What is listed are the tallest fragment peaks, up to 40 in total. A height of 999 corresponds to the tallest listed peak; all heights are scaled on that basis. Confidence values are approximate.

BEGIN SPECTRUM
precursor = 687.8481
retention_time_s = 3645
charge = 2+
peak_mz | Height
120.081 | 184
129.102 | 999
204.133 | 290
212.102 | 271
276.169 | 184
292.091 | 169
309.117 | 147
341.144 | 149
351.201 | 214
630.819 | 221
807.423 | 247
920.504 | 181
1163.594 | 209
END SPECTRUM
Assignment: NPNELVEDLFKG, probability 99%
Modified residues: none
Error: -0.8 ppm
Explained intensity: 66%
Bonds covered: 6 of 11
Measured neutral mass: 1373.682 Da
Annotated peaks:
imm F	120.08
y2	204.13
b2	212.10
internal-FK	276.17
b3-NH3	309.12
internal-PNE	341.14
y3	351.20
y11++	630.82
y7	807.42
y8	920.50
y10	1163.59

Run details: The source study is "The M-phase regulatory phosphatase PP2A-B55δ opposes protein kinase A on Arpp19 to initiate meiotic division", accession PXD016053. This one is from Xenopus laevis. Protein cleavage by trypsin. The data come from Q Exactive Plus.